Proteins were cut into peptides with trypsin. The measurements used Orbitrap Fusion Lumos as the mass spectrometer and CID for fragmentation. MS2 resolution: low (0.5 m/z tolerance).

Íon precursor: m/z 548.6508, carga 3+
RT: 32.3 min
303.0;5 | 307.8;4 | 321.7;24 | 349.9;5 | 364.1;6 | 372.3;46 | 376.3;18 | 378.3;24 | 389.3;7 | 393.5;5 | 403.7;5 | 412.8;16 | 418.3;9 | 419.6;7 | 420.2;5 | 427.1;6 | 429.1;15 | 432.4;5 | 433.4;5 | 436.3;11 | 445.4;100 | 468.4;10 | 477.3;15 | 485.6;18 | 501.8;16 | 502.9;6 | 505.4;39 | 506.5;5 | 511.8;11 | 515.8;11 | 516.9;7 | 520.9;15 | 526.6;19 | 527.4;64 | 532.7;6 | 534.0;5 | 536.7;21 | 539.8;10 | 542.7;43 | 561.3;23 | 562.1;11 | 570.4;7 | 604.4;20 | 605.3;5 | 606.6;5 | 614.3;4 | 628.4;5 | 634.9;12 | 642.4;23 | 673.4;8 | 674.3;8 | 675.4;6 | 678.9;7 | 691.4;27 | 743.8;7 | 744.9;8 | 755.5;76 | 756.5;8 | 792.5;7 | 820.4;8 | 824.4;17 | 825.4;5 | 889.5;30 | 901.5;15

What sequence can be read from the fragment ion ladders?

At charge 3+, a precursor m/z of 548.6508 gives a neutral mass of 1642.931 Da.

From a start of water plus a proton (19.018), the y ions read from the C-terminal end:
y1 376.3: +357.3 = K(+229.16)
y2 505.4: +129.1 = E
y3 604.4: +99.0 = V
y4 691.4: +87.0 = S
y5 792.5: +101.1 = T
y6 889.5: +97.0 = P
Going from the last y ion to the whole peptide (MH+): 754.4 = a gap of unknown composition

The b ions, taken from the N-terminus, build up from a proton (1.007):
b2 418.3: +417.3 = a gap, perhaps G + M, or S + T, after taking off the terminal +229.16
b4 642.4: +224.1 = a gap, perhaps H + S
b5 755.5: +113.1 = L/I

These singly charged ions give only part of the sequence: [417.3][224.1]LPTSVEK[+229.1629]. L = Leu or Ile.

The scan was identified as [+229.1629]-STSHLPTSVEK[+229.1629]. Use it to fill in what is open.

The gap of 417.3 is [+229.1629]-ST, calculated 417.243.
The gap of 224.1 is SH, calculated 224.091.
Whole peptide: calculated 1642.930 Da, measured 1642.931.

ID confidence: 99%
Matched peaks: 376.3 y1 | 505.4 y2 | 604.4 y3 | 691.4 y4 | 792.5 y5 | 889.5 y6 | 445.4 y6++ | 501.8 y7++ | 418.3 b2 | 642.4 b4 | 321.7 b4++ | 755.5 b5 | 378.3 b5++ | 520.9 b8++ | 634.9 b10++ | 468.4 b7-H2O++ | 511.8 b8-H2O++ | 477.3 a3 or b7++ | 561.3 b9-H2O++ or y8-H2O++ | 542.7 parent-H2O+++ | 506.5 y2 isotope | 605.3 y3 isotope | 756.5 b5 isotope